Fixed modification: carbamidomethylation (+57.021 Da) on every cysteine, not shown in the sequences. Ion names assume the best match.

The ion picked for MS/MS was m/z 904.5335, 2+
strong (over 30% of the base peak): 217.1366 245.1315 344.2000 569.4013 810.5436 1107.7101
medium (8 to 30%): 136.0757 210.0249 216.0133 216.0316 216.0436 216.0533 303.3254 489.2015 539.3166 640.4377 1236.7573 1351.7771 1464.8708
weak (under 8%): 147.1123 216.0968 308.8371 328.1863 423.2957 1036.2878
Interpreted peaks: 147.1123: y1, 569.4013: y5, 640.4377: y6, 810.5436: y8, 1107.7101: y11, 1236.7573: y12, 1351.7771: y13, 1464.8708: y14, 245.1315: b2, 344.2000: b3, 217.1366: a2, 328.1863: internal VLD, 423.2957: internal PIIV, 539.3166: internal PSLGLA
Candidate peptides:
* MLVLDEPSLGLAPIIVK: 99%
PTMs: none
Chemical formula: C84H146N18O23S
Monoisotopic mass: 1807.0529 Da
Explained intensity: 76%
Bond coverage: 9 of 16
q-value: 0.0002
Protein: High affinity branched-chain amino acid ABC transporter, ATP-binding protein (NAMH_0211, B9L7M6)
Position in protein: 152-168
Neutral mass: 1807.052 Da
Order not fixed by the main ion series: M1-L2, P7-L9, G10-L11, P13-V16

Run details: Organism: Nautilia sp. PV-1. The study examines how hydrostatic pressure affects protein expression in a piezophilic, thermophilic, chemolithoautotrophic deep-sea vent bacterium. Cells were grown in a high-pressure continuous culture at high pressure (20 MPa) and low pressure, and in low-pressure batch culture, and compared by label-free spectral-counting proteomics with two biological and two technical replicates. Sample conditions: strain: PV-1; material: cells; genome: NZ_CP026530. Digestion protease: trypsin. Instrument | Q Exactive HF.